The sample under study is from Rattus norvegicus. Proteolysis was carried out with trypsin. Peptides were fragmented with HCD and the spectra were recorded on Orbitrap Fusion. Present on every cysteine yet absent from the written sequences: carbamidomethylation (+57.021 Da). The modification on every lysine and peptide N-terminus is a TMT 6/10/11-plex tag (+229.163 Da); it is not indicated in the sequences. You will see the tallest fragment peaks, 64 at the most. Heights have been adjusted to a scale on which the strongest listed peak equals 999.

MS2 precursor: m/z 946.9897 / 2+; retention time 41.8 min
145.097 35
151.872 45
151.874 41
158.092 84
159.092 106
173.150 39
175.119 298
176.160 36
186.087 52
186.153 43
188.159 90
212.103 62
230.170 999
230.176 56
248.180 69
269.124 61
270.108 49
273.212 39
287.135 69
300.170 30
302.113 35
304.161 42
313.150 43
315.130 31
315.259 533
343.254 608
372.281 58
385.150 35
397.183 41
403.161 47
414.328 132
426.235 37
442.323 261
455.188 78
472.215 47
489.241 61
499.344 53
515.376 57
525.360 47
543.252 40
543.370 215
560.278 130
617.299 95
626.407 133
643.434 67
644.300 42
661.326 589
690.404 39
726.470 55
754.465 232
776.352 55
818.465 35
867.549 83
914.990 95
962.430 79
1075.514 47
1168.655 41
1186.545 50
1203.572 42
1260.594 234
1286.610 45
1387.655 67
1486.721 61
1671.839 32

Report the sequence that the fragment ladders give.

The precursor is at m/z 946.9897, its charge is 2+, and its neutral mass is 1891.965 Da.

y ions in order from the C-terminus, measured from water plus a proton (19.018):
y1 175.119: +156.101 = R
y2 304.161: +129.042 = E
y4 489.241: +185.080 = a gap that fits A + N, or G + Q (order open)
y5 560.278: +71.037 = A
y6 661.326: +101.048 = T
y7 776.352: +115.026 = D
y8 962.430: +186.078 = W
y9 1075.514: +113.084 = L/I
y10 1203.572: +128.058 = Q
Gap from the last y ion to MH+: 689.40 = residues not identified by this step

Starting from a proton (1.007), the b series reads from the N-terminus:
b1 343.254: +342.247 = L/I with the terminal +229.16
b2 442.323: +99.069 = V
b3 543.370: +101.047 = T
b4 690.404: +147.034 = M(+15.99)
b5 818.465: +128.061 = Q

From these steps alone: LVTM(ox)QLWDTA<gap 185.080>ER. Read L as L or I.

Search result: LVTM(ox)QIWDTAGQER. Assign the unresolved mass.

- GQ: calculated 185.080, observed 185.080
Calculated mass 1891.966 Da; observed 1891.965 Da.

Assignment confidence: 0.99
Ions assigned:
- 158.092: y1-NH3
- 159.092: immonium W
- 175.119: y1
- 186.087: int(GQ)
- 230.170: tag ion
- 287.135: y2-NH3
- 300.170: int(IW)
- 302.113: int(WD)
- 304.161: y2
- 315.130: int(GQE)
- 315.259: a1
- 343.254: b1
- 385.150: int(WDT-H2O)
- 403.161: int(WDT)
- 414.328: a2
- 442.323: b2
- 472.215: y4-NH3
- 489.241: y4
- 515.376: a3
- 525.360: b3-H2O
- 543.252: y5-NH3
- 543.370: b3
- 560.278: y5
- 626.407: b4-CH4SO
- 644.300: y6-NH3
- 661.326: y6
- 690.404: b4
- 754.465: b5-CH4SO
- 776.352: y7
- 818.465: b5
- 867.549: b6-CH4SO
- 914.990: precursor-CH4SO 2+
- 962.430: y8
- 1075.514: y9
- 1168.655: b8-CH4SO
- 1186.545: y10-NH3
- 1203.572: y10
- 1286.610: y11-CH4SO
- 1387.655: y12-CH4SO
- 1486.721: y13-CH4SO